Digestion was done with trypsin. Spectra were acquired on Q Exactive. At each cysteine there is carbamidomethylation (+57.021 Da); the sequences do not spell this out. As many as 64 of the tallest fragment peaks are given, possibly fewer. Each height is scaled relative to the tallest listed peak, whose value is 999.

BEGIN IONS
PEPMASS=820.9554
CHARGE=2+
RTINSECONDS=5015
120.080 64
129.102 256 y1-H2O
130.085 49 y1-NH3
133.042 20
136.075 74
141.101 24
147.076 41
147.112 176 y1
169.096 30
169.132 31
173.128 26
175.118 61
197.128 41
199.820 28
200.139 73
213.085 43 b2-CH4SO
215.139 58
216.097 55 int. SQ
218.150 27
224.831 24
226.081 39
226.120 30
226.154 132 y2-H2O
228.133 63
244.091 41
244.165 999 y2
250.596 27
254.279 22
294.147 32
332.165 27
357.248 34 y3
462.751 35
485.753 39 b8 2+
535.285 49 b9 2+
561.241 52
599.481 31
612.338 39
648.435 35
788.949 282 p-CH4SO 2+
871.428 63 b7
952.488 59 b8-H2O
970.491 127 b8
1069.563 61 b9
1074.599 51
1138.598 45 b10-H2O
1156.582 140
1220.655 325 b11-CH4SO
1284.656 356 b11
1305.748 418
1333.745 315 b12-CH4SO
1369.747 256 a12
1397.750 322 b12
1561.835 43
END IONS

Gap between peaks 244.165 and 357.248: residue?
The spacing of 113.083 matches leucine or isoleucine (L/I), whose residue mass is 113.084.

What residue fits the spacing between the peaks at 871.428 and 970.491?
Gap: 99.063 | Match: valine (V) | Residue mass: 99.068

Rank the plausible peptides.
{"EM[+15.9949]LLRPDVVSQIPK": "99%"}